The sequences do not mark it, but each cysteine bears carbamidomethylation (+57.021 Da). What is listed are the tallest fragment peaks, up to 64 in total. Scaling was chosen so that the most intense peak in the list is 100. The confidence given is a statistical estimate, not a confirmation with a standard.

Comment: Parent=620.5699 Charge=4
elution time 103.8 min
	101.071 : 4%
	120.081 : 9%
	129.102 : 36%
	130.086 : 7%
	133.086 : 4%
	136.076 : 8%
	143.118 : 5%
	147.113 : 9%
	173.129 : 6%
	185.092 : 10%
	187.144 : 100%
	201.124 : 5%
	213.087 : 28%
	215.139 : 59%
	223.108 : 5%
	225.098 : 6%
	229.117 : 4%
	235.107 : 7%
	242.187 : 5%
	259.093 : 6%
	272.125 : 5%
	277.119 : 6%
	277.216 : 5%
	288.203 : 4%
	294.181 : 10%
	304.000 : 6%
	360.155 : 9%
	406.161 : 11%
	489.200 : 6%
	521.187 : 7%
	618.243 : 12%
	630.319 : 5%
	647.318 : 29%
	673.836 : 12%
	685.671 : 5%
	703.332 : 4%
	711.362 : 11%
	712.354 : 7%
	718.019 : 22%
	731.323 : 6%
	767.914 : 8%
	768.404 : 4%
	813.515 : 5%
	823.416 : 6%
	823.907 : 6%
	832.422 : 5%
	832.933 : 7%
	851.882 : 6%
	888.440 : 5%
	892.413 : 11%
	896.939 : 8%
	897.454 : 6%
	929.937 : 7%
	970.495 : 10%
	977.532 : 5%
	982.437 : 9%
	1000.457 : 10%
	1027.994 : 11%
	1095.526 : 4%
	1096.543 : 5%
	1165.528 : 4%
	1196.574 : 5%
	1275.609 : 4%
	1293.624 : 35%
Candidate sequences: {"TLIPDFEEIKPTICNREEFK": "99%"}
Mods: only the fixed ones | Elemental formula: C111H175N27O35S | Monoisotopic mass: 2478.2465 Da | Error: +1.6 ppm | Explained intensity: 75% | Backbone bonds with an ion: 14 of 19 | Source protein: 2-oxoglutarate-acceptor oxidoreductase subunit (oorA, A0AAI8MNW6) | Measured neutral mass: 2478.250 Da
Annotation: 187.14 (a2); 215.14 (b2); 129.10 (y1-H2O); 1293.62 (y10); 647.32 (y10²⁺); 213.09 (internal PD); 718.02 (y17³⁺); 618.24 (internal PDFEE); 1027.99 (y16²⁺); 711.36 (y11²⁺); 406.16 (internal FEE); 294.18 (y2); 185.09 (internal PD-CO); 970.50 (y15²⁺); 147.11 (y1); 360.16 (internal PDF); 120.08 (imm(F)); 982.44 (y7); 767.91 (y12²⁺); 896.94 (y14²⁺); 130.09 (y1-NH3); 521.19 (internal DFEE); 731.32 (internal PDFEEI); 277.12 (internal FE); 823.42 (y13-H2O²⁺); 259.09 (internal EE); 489.20 (internal PDFE); 823.91 (y13-NH3²⁺); 832.42 (y13²⁺); 685.67 (y16³⁺); 242.19 (internal IK); 1196.57 (y9); 888.44 (y14-NH3²⁺); 1275.61 (y10-H2O); 1095.53 (y8)

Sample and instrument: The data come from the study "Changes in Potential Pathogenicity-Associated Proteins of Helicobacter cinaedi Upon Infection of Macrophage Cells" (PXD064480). Derived from Helicobacter cinaedi CCUG 18818 = ATCC BAA-847. Experimental condition: strain: ATCC BAA-847. The peptides result from digestion with trypsin. Instrument | Q Exactive HF.